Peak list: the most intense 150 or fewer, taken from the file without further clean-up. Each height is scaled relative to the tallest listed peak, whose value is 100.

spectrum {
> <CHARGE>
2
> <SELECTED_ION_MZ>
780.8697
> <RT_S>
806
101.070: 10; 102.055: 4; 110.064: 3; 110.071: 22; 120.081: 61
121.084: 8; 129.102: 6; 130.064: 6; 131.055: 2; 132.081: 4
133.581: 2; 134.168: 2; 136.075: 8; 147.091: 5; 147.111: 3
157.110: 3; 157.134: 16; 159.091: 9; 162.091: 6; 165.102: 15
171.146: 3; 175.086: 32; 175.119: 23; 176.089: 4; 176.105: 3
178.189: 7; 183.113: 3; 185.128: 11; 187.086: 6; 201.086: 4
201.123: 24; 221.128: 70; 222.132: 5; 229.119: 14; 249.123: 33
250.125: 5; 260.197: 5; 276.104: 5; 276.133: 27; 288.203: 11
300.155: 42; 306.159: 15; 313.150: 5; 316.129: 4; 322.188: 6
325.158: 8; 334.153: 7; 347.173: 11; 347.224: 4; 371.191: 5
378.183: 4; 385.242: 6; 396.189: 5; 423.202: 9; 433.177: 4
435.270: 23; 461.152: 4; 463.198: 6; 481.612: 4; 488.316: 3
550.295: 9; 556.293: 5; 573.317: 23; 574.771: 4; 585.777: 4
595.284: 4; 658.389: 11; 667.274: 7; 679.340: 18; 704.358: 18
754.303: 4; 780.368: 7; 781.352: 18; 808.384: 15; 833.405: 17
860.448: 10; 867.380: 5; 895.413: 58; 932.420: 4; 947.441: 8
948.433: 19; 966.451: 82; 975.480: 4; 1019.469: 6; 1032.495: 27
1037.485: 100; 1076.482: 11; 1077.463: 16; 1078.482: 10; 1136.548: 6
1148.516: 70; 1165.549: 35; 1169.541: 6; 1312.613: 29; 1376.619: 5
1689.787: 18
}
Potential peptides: {"TFFQAASEEDIFR": "99%"}
Modified residues: none | Elemental formula: C71H101N17O23 | Calculated mass: 1559.7256 Da | Precursor error: -0.5 ppm | Stretches of unproven order: T1-F2
Fragment assignments:
* 101.070 = imm. Q
* 102.055 = imm. E
* 120.081 = imm. F
* 121.084 = imm. F 13C
* 157.110 = y1-18
* 175.119 = y1
* 201.123 = internal DI-28
* 221.128 = a2
* 222.132 = a2 13C
* 229.119 = internal DI
* 249.123 = b2
* 250.125 = b2 13C
* 276.133 = internal FQ
* 322.188 = y2
* 347.173 = internal FQA
* 378.183 = b3-18
* 396.189 = b3
* 423.202 = internal FFQ
* 435.270 = y3
* 461.152 = internal SEED
* 550.295 = y4
* 595.284 = b5
* 679.340 = y5
* 808.384 = y6
* 895.413 = y7
* 948.433 = y8-18
* 966.451 = y8
* 1019.469 = y9-18
* 1037.485 = y9
* 1148.516 = y10-17
* 1165.549 = y10
* 1312.613 = y11

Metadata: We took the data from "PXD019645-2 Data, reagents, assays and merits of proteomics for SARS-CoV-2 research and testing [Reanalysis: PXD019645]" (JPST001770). The protein sample was treated with trypsin for digestion. Tandem mass spectra were obtained on Orbitrap Fusion Lumos.